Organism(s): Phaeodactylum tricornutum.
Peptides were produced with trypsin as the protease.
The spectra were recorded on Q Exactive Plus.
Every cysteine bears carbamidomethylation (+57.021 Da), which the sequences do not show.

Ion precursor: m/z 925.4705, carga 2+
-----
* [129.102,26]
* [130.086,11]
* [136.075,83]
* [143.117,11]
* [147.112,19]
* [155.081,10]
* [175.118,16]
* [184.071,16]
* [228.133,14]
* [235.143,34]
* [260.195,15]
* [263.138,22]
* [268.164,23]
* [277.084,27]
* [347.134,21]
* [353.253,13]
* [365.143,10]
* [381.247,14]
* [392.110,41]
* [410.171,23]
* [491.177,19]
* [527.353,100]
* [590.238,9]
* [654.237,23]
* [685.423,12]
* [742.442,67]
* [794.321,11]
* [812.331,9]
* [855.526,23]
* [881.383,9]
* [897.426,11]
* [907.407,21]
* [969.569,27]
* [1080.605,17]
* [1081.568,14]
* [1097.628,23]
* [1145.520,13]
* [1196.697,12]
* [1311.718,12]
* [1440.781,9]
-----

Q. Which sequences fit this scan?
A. YVM[+15.9949]EDVQNIGGTPGLIK
Chance of being right: 0.99

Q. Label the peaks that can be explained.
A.
y1-H2O	129.10
y1-NH3	130.09
Y immonium	136.08
y1	147.11
int(PG)	155.08
int(VQ)	228.13
a2	235.14
y2	260.20
b2	263.14
int(PGL)	268.16
int(M[+15.9949]E)	277.08
int(PGLI)	381.25
int(M[+15.9949]ED)	392.11
b3	410.17
int(VM[+15.9949]ED)	491.18
y5	527.35
b5	654.24
y7	685.42
y8	742.44
y9	855.53
y10	969.57
y11-NH3	1080.61
y11	1097.63
y12	1196.70
y13	1311.72
y14	1440.78

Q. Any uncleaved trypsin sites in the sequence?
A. No site was missed.

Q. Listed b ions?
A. b2, b3 and b5.

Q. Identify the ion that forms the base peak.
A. The peak at m/z 527.353 comes from y5, that is, the last 5 residues (PGLIK), charge 1+.